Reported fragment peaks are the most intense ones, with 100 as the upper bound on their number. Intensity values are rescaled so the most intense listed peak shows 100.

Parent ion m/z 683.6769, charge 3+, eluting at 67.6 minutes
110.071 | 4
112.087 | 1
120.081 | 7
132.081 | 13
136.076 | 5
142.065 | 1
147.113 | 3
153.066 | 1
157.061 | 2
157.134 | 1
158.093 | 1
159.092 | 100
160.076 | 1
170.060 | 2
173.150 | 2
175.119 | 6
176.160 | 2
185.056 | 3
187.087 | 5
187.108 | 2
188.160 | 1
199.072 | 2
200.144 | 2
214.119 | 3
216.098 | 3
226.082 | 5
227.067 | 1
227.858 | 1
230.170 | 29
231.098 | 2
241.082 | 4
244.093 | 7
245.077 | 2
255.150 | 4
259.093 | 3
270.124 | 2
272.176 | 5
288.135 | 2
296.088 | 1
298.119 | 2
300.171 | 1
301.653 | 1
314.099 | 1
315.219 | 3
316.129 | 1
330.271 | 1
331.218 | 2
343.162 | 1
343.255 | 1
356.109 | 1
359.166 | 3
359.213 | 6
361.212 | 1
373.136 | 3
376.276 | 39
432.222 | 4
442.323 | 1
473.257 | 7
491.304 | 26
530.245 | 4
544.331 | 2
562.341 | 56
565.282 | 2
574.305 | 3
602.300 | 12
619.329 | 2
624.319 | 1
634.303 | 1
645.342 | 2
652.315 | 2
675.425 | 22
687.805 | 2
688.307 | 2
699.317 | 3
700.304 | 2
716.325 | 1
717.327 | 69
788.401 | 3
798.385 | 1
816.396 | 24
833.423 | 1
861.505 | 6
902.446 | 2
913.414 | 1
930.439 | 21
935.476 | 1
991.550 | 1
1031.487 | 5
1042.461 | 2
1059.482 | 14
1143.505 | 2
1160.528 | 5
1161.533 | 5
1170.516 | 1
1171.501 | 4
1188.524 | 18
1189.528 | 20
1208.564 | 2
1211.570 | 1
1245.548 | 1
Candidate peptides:
1. (+229.16)-ENEDVNEEWLADK(+229.16)	99%
Mods: a TMT 6/10/11-plex tag on the N-terminus and a TMT 6/10/11-plex tag on K13
Chemical formula: C83[13C]8H139N19[15N]2O32
Share of listed intensity explained: 82%
Bonds covered: 12 of 12
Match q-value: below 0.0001
Measured neutral mass: 2048.009 Da
Assignments:
m/z 376.276: y1
m/z 491.304: y2
m/z 562.341: y3
m/z 675.425: y4
m/z 861.505: y5
m/z 359.213: b1
m/z 473.257: b2
m/z 602.300: b3
m/z 717.327: b4
m/z 816.396: b5
m/z 930.439: b6
m/z 1059.482: b7
m/z 1188.524: b8
m/z 544.331: y3-H2O
m/z 699.317: b4-H2O
m/z 700.304: b4-NH3
m/z 798.385: b5-H2O
m/z 913.414: b6-NH3
m/z 1042.461: b7-NH3
m/z 1170.516: b8-H2O
m/z 1171.501: b8-NH3
m/z 331.218: a1
m/z 574.305: a3
m/z 788.401: a5
m/z 902.446: a6
m/z 1031.487: a7
m/z 1160.528: a8
m/z 214.119: int. VN
m/z 216.098: int. NE-CO
m/z 226.082: int. NE-H2O
m/z 227.067: int. ED-H2O
m/z 231.098: int. EE-CO
m/z 241.082: int. EE-H2O
m/z 244.093: int. NE
m/z 245.077: int. ED
m/z 259.093: int. EE
m/z 272.176: int. WL-CO
m/z 288.135: int. EW-CO
m/z 298.119: int. EW-H2O
m/z 300.171: int. WL
m/z 316.129: int. EW
m/z 343.162: int. VNE
m/z 373.136: int. NEE
m/z 159.092: Imm-W
m/z 230.170: intact tag
m/z 1161.533: a8+i
m/z 1189.528: b8+i

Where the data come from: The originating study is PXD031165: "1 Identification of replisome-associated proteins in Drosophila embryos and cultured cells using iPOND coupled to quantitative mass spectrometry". The sample under study is from Drosophila melanogaster. Recorded for this sample: extract: iPOND streptavidin pull-down of EdU-labelled nascent chromatin; multiplexed conditions: EdU pulse and thymidine chase replicates. Proteins were cut into peptides with trypsin. Which fragmentation method? HCD.